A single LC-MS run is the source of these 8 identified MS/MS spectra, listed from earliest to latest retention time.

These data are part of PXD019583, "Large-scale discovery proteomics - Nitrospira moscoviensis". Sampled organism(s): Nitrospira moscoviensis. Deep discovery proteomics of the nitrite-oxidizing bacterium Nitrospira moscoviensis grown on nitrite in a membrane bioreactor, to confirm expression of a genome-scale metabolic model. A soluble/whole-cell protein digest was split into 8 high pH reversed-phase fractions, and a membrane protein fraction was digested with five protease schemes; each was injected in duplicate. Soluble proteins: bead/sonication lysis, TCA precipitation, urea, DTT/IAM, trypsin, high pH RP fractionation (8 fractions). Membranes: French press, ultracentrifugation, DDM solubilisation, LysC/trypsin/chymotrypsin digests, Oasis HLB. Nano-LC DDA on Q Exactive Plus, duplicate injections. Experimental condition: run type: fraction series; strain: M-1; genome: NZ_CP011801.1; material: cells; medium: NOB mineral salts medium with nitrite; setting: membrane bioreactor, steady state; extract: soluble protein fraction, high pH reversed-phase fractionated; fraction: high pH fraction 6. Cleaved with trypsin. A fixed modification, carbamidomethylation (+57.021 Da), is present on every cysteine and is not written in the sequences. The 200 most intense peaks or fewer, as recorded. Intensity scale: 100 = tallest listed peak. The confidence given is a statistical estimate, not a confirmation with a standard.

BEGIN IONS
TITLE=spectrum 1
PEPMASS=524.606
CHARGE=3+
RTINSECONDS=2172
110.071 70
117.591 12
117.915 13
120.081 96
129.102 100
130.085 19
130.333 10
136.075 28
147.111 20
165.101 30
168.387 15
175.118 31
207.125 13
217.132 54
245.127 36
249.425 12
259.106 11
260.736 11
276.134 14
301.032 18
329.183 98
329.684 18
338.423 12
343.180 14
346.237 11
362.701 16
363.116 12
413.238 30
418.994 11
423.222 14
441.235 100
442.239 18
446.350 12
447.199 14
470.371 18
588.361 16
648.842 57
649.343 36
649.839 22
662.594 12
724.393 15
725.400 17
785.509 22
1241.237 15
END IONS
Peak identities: 147.111 = y1+, 724.393 = y6+, 362.701 = y6++, 441.235 = b3+, 343.180 = b5++, 129.102 = y1-H2O+, 130.085 = y1-NH3+, 423.222 = b3-H2O+, 413.238 = a3+, 110.071 = imm(H), 120.081 = imm(F), 136.075 = imm(Y), 442.239 = b3+ isotope
Leading candidate: RFHPFYPEHTLK
Match confidence: fairly high, 90%
From protein: Putative quinol-cytochrome c reductase, cytochrome b subunit (NITMOv2_1280, A0A0K2G9T1)
Residues: 227-238
Organism: Nitrospira moscoviensis
Residues whose order the peaks leave open: R1-H3, P4-F5, P7-L11

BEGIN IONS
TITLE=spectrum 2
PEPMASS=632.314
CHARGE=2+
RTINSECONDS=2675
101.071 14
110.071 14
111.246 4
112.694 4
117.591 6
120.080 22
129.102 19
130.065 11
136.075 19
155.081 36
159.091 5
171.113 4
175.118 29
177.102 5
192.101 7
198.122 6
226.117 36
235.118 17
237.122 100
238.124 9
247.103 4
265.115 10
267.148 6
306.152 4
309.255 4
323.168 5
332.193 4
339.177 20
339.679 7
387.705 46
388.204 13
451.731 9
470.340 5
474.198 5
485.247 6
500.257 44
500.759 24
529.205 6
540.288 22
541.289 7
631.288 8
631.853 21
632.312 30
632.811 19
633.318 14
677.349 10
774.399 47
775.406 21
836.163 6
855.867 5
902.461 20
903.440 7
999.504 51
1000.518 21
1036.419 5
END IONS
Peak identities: 175.118 = y1+, 540.288 = y4+, 677.349 = y5+, 339.177 = y5++, 774.399 = y6+, 387.705 = y6++, 902.461 = y8+, 451.731 = y8++, 999.504 = y9+, 500.257 = y9++, 265.115 = b2+, 247.103 = b2-H2O+, 237.122 = a2+, 632.312 = precursor++, 155.081 = int(PG), 226.117 = int(PGA), 235.118 = int(PH), 306.152 = int(APH), 323.168 = int(PGAP), 110.071 = imm(H), 120.080 = imm(F), 136.075 = imm(Y), 238.124 = a2+ isotope, 339.679 = y5++ isotope, 388.204 = y6++ isotope, 500.759 = y9++ isotope, 541.289 = y4+ isotope, 632.811 = precursor++ isotope, 633.318 = precursor++ 2nd isotope, 775.406 = y6+ isotope
Leading candidate: TYPGAPHAFFR
Match confidence: high, 99%
From protein: Dienelactone hydrolase-like enzyme (NITMOv2_1414, A0A0K2GA41)
Residues: 197-207
Organism: Nitrospira moscoviensis
Residues whose order the peaks leave open: T1-Y2, G4-A5, A8-F10

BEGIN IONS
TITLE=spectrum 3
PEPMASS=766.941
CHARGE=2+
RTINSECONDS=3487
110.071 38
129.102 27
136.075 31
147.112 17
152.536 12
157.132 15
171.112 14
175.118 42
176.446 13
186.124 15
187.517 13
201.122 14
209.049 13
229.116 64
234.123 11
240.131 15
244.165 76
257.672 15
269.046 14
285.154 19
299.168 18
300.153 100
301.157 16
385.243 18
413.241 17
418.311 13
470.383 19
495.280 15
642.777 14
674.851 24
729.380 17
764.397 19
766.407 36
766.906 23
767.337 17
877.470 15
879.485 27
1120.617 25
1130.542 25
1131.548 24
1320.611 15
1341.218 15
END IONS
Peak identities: 147.112 = y1+, 244.165 = y2+, 879.485 = y8+, 229.116 = b2+, 300.153 = b3+, 413.241 = b4+, 129.102 = y1-H2O+, 495.280 = y9-H2O++, 201.122 = a2+, 385.243 = a4+, 299.168 = int(LGQ), 110.071 = imm(H), 301.157 = b3+ isotope
Leading candidate: IDAILQSHLGQLPK
Match confidence: fairly high, 90%
From protein: histidine kinase (NITMOv2_3002, A0A0K2GFP7)
Residues: 496-509
Organism: Nitrospira moscoviensis
Residues whose order the peaks leave open: I1-D2, L5-Q6, S7-L12

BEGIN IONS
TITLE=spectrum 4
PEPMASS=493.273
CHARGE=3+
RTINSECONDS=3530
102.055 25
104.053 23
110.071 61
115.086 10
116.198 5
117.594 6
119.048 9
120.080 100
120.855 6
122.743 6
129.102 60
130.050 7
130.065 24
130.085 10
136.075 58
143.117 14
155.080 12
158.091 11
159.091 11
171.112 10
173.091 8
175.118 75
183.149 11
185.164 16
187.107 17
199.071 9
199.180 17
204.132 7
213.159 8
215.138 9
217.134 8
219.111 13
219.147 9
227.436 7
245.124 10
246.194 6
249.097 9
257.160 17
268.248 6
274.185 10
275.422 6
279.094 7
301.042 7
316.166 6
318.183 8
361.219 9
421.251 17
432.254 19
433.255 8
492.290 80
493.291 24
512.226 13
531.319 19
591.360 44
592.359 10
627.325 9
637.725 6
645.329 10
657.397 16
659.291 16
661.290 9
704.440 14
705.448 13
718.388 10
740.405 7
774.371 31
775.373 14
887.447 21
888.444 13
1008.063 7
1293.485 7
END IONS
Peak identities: 175.118 = y1+, 274.185 = y2+, 421.251 = y3+, 591.360 = y5+, 704.440 = y6+, 645.329 = b6+, 774.371 = b7+, 887.447 = b8+, 158.091 = y1-NH3+, 257.160 = y2-NH3+, 627.325 = b6-H2O+, 102.055 = imm(E), 120.080 = imm(F), 592.359 = y5+ isotope, 705.448 = y6+ isotope, 775.373 = b7+ isotope, 888.444 = b8+ isotope
Leading candidate: KPFANSELVAFVR
Match confidence: high, 99%
From protein: Putative Response Regulator (NITMOv2_3668, A0A0K2GGH4)
Residues: 129-141
Organism: Nitrospira moscoviensis
Residues whose order the peaks leave open: K1-S6, V9-A10
Likely co-fragmented peptide: HSGVMFVADVAVSR [z=3] - 361.219 = y3+, 432.254 = y4+, 512.226 = b5+, 531.319 = y5+, 659.291 = b6+

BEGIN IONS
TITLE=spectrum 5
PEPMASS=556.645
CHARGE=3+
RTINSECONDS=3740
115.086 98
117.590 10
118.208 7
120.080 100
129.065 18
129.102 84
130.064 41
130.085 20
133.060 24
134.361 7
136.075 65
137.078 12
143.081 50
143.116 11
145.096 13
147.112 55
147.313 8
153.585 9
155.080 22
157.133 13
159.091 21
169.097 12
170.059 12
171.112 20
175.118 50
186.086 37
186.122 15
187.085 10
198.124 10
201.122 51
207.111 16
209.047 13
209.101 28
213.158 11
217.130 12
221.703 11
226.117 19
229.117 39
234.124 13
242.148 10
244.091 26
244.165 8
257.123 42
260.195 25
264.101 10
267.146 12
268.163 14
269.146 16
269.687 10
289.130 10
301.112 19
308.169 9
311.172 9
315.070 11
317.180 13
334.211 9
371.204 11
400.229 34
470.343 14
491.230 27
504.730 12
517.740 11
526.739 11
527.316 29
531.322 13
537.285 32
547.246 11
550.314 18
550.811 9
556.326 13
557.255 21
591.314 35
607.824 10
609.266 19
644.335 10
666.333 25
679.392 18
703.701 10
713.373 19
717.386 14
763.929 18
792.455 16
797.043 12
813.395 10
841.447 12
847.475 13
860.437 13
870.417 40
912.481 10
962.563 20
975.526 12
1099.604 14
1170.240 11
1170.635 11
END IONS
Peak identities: 147.112 = y1+, 260.195 = y2+, 792.455 = y6+, 962.563 = y8+, 550.314 = y9++, 143.081 = b2+, 129.102 = y1-H2O+, 130.085 = y1-NH3+, 115.086 = a2+, 242.148 = int(AVA), 257.123 = int(AGQ), 308.169 = int(VAH), 136.075 = imm(Y), 137.078 = imm(Y) isotope
Leading candidate: AAGQAVAHAVLQQYLK
Match confidence: fairly high, 90%
From protein: asparagine synthase (glutamine-hydrolyzing) (NITMOv2_3390, A0A0K2GGN6)
Residues: 84-99
Organism: Nitrospira moscoviensis
Residues whose order the peaks leave open: G3-A7, A9-V10, L11-Y14

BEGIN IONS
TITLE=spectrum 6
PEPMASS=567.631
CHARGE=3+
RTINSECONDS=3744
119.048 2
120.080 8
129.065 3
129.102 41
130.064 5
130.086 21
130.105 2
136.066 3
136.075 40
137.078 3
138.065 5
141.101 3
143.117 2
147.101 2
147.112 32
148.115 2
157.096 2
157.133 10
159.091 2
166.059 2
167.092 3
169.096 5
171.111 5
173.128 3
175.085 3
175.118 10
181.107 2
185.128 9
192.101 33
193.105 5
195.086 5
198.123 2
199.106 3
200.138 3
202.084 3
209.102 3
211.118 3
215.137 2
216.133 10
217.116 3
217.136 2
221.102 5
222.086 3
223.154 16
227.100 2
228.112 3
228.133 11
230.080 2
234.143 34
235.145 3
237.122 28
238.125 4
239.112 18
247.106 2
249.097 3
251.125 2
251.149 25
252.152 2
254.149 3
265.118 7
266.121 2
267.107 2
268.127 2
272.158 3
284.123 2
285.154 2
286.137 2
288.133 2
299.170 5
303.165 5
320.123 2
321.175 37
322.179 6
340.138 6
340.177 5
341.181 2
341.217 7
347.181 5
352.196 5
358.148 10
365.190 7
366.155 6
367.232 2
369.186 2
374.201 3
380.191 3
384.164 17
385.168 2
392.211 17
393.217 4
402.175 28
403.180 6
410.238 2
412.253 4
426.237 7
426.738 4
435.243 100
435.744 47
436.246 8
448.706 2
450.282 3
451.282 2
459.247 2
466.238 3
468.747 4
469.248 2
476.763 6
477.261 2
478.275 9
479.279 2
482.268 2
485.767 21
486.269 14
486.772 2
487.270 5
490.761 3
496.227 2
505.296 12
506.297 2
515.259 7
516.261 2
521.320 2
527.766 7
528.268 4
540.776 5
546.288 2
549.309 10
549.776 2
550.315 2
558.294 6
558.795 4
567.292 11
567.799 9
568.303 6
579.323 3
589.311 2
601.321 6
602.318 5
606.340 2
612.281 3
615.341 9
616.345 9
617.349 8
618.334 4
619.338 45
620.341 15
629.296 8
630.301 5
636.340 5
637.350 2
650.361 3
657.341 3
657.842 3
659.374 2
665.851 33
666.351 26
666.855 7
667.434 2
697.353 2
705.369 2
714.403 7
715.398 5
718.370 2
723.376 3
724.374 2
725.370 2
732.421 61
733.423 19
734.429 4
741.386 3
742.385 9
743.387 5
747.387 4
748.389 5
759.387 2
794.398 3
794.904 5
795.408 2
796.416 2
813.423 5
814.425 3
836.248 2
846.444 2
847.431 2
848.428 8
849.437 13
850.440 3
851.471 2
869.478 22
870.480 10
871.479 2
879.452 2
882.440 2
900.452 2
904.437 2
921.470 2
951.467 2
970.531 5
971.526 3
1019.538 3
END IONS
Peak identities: 175.118 = y1+, 606.340 = y4+, 921.470 = y6+, 665.851 = y10++, 794.398 = y13++, 185.128 = b2+, 904.437 = y6-NH3+, 657.341 = y10-NH3++, 157.133 = a2+, 120.080 = imm(F), 159.091 = imm(W), 657.842 = y10-NH3++ isotope, 666.351 = y10++ isotope, 666.855 = y10++ 2nd isotope, 794.904 = y13++ isotope, 795.408 = y13++ 2nd isotope
Leading candidate: IAADPALQWEQFRR
Match confidence: fairly high, 90%
From protein: Uncharacterized protein (NITMOv2_0428, A0A0K2G7L1)
Residues: 61-74
Organism: Nitrospira moscoviensis
Residues whose order the peaks leave open: A3-D4, P5-Q8, W9-E10, Q11-R13

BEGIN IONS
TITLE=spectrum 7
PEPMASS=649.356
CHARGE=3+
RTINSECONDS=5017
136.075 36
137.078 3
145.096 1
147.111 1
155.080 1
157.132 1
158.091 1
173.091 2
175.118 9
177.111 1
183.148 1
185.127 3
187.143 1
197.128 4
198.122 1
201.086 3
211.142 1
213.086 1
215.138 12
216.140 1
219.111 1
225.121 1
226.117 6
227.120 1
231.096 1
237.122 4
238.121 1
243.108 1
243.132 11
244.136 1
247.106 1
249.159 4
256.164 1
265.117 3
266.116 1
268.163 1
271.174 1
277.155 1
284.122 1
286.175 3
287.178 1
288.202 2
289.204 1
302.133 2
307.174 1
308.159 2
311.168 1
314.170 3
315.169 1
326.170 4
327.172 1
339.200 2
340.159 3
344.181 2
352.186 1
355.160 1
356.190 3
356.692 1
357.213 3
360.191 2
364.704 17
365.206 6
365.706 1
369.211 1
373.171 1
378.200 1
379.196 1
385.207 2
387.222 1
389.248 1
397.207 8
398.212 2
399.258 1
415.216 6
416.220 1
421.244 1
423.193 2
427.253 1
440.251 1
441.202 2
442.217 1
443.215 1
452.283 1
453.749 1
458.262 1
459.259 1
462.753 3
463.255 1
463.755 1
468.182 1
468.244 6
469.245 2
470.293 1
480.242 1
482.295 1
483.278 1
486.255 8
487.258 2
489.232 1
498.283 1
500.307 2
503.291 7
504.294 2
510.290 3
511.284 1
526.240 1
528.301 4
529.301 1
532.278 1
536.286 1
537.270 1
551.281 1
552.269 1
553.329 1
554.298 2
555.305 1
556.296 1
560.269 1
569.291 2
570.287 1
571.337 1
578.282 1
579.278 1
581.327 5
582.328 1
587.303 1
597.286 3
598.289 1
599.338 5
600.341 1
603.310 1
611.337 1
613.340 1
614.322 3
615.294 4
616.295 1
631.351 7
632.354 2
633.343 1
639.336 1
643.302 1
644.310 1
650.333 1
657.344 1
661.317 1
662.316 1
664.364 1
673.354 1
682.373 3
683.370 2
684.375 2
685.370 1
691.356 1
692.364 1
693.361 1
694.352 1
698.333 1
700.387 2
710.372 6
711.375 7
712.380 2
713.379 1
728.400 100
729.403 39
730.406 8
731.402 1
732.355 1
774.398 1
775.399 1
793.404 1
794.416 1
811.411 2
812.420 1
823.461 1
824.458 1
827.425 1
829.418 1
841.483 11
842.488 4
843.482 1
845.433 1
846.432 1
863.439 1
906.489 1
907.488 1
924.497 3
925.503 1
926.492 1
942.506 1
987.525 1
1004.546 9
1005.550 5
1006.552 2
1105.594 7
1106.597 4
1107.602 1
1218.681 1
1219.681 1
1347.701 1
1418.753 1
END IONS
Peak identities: 175.118 = y1+, 288.202 = y2+, 389.248 = y3+, 503.291 = y4+, 631.351 = y5+, 728.400 = y6+, 364.704 = y6++, 841.483 = y7+, 421.244 = y7++, 1004.546 = y8+, 1218.681 = y10+, 1418.753 = y12+, 243.132 = b2+, 344.181 = b3+, 415.216 = b4+, 528.301 = b5+, 599.338 = b6+, 942.506 = b9+, 158.091 = y1-NH3+, 271.174 = y2-NH3+, 613.340 = y5-H2O+, 614.322 = y5-NH3+, 307.174 = y5-H2O++, 711.375 = y6-NH3+, 356.190 = y6-NH3++, 824.458 = y7-NH3+, 987.525 = y8-NH3+, 225.121 = b2-H2O+, 326.170 = b3-H2O+, 397.207 = b4-H2O+, 510.290 = b5-H2O+, 581.327 = b6-H2O+, 710.372 = b7-H2O+, 823.461 = b8-H2O+, 924.497 = b9-H2O+, 215.138 = a2+, 387.222 = a4+, 500.307 = a5+, 145.096 = int(TA-CO), 155.080 = int(TA-H2O), 157.132 = int(AL-CO), 173.091 = int(TA), 183.148 = int(IP-CO), 185.127 = int(AL), 198.122 = int(PQ-CO), 201.086 = int(AE), 211.142 = int(IP), 213.086 = int(ET-H2O), 226.117 = int(PQ), 231.096 = int(ET), 237.122 = int(TY-CO), 243.108 = int(QN), 247.106 = int(TY-H2O), 249.159 = int(YI-CO), 256.164 = int(ALA), 265.117 = int(TY), 268.163 = int(TAL-H2O), 277.155 = int(YI), 284.122 = int(ETA-H2O), 286.175 = int(TAL), 302.133 = int(ETA), 314.170 = int(LAE), 339.200 = int(IPQ), 340.159 = int(PQN), 357.213 = int(TALA), 360.191 = int(ITY-H2O), 378.200 = int(ITY), 385.207 = int(ALAE), 427.253 = int(LAEI), 136.075 = imm(Y), 137.078 = imm(Y) isotope, 216.140 = a2+ isotope, 227.120 = int(PQ) isotope, 244.136 = b2+ isotope, 287.178 = int(TAL) isotope, 289.204 = y2+ isotope, 327.172 = b3-H2O+ isotope, 356.692 = y6-NH3++ isotope, 365.206 = y6++ isotope, 365.706 = y6++ 2nd isotope, 398.212 = b4-H2O+ isotope, 416.220 = b4+ isotope, 504.294 = y4+ isotope, 529.301 = b5+ isotope, 582.328 = b6-H2O+ isotope, 600.341 = b6+ isotope, 632.354 = y5+ isotope, 712.380 = y6-NH3+ isotope, 713.379 = y6-NH3+ 2nd isotope, 729.403 = y6+ isotope, 730.406 = y6+ 2nd isotope, 731.402 = y6+ 3rd isotope, 842.488 = y7+ isotope, 925.503 = b9-H2O+ isotope, 1005.550 = y8+ isotope, 1006.552 = y8+ 2nd isotope, 1219.681 = y10+ isotope
Leading candidate: IETALAEITYIPQNTIR
Match confidence: high, 99%
From protein: Probable transcriptional regulatory protein NITMOv2_0348 (NITMOv2_0348, A0A0K2G732)
Residues: 191-207
Organism: Nitrospira moscoviensis
Residues whose order the peaks leave open: I1-E2, I8-T9

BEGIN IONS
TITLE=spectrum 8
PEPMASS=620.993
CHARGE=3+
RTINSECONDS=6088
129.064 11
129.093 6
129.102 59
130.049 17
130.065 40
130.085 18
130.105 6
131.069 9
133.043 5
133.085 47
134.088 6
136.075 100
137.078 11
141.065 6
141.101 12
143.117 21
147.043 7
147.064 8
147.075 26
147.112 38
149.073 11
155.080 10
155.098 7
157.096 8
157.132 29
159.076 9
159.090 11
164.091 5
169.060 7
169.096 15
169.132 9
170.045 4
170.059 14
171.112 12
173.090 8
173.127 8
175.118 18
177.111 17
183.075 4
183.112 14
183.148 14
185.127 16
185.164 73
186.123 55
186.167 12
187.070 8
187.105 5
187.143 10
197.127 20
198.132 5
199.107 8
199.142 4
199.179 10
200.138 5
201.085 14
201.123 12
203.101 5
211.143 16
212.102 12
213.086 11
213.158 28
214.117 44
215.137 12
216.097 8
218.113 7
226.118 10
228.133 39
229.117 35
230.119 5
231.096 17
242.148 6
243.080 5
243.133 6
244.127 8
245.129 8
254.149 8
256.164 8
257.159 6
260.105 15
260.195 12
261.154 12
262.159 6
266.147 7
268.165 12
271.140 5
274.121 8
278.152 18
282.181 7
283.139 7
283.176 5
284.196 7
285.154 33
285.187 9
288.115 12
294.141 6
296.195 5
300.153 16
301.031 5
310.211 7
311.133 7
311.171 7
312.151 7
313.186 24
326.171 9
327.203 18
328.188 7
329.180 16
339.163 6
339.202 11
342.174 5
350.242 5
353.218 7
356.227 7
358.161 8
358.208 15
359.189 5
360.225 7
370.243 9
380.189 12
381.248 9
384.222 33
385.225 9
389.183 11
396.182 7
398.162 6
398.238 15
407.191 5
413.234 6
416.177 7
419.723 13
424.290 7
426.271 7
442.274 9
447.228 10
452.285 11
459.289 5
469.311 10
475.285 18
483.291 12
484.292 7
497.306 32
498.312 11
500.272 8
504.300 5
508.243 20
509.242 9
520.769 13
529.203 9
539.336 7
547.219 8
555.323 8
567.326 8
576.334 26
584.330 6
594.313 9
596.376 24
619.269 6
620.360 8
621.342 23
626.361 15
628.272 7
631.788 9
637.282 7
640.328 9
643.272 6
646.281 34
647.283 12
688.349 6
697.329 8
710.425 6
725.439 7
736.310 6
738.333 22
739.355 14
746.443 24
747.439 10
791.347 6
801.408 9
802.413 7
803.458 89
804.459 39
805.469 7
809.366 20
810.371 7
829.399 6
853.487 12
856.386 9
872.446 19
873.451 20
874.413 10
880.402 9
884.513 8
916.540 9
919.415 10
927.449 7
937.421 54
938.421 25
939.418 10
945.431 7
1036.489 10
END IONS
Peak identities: 147.112 = y1+, 260.195 = y2+, 475.285 = y4+, 576.334 = y5+, 746.443 = y7+, 803.458 = y8+, 916.540 = y9+, 260.105 = b2+, 547.219 = b5+, 646.281 = b6+, 945.431 = b9+, 129.102 = y1-H2O+, 130.085 = y1-NH3+, 370.243 = y3-H2O+, 243.080 = b2-NH3+, 529.203 = b5-H2O+, 628.272 = b6-H2O+, 856.386 = b8-H2O+, 647.283 = b6+ isotope, 747.439 = y7+ isotope, 804.459 = y8+ isotope, 805.469 = y8+ 2nd isotope
Leading candidate: MQTADVLDAIGGLTSQLK
Match confidence: high, 99%
From protein: Uncharacterized protein (NITMOv2_0303, A0A0K2G6Z0)
Residues: 1-18
Organism: Nitrospira moscoviensis
Residues whose order the peaks leave open: M1-Q2, T3-D5, L7-A9, G12-L13, S15-Q16
Likely co-fragmented peptide: IVGGVAVINVGAATETEMK [z=3] - 213.158 = b2+, 278.152 = y2+, 327.203 = b4+, 407.191 = y3+, 426.271 = b5+, 497.306 = b6+, 508.243 = y4+, 596.376 = b7+, 637.282 = y5+, 738.333 = y6+, 809.366 = y7+, 880.402 = y8+, 937.421 = y9+, 1036.489 = y10+